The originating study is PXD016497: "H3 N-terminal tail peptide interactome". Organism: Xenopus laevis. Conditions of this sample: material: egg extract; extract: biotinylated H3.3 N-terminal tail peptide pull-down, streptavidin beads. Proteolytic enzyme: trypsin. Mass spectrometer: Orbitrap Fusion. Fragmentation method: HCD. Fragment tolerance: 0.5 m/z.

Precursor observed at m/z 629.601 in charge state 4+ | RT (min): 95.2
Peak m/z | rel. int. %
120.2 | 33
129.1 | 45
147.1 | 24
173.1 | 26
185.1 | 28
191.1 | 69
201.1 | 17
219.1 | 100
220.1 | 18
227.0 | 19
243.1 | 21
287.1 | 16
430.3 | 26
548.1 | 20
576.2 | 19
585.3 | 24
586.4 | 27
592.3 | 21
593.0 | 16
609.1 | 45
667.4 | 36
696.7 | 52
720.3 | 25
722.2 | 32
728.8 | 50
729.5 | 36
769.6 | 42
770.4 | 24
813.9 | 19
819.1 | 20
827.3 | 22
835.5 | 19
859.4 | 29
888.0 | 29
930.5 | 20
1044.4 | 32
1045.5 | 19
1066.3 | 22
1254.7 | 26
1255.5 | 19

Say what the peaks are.
609.1 = y5, 722.2 = y6, 859.4 = y7, 430.3 = y7^2, 1044.4 = y9, 1254.7 = y11, 769.6 = y14^2, 819.1 = y15^2, 888.0 = y16^2, 667.4 = y18^3, 696.7 = y19^3, 219.1 = b2, 201.1 = b2-H2O, 191.1 = a2, 585.3 = a6, 592.3 = y5-NH3 or y16^3, 728.8 = y20^3 or b20^3, 120.2 = F immonium, 1045.5 = y9 isotope, 1255.5 = y11 isotope

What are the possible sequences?
FALPSPEHVLGLPIGQHIYLSAR [99%]